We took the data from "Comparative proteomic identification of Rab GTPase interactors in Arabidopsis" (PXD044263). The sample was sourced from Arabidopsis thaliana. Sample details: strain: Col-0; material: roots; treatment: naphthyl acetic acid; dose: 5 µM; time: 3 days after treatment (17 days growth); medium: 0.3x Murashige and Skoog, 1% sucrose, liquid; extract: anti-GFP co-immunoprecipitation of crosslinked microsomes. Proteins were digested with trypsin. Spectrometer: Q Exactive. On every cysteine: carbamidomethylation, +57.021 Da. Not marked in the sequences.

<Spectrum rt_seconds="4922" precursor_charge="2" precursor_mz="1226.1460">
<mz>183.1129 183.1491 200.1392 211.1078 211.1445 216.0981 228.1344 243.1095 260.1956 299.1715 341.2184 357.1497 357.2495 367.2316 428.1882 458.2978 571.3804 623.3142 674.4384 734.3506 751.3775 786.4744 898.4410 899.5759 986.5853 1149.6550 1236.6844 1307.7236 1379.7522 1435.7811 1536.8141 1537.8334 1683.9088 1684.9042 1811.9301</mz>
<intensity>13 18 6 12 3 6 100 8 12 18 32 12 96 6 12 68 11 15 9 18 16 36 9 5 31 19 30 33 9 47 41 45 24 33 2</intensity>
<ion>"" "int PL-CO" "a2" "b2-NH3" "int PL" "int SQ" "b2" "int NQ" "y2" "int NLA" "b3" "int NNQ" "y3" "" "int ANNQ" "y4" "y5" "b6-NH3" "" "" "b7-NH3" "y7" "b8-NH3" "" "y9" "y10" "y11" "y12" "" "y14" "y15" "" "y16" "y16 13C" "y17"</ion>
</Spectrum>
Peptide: LNLANNQFTGAASYSLSQITPLK (0.99)
Modified residues: none
Intensity explained: 88%
Bond coverage: 15 of 22
Precursor neutral mass: 2450.277 Da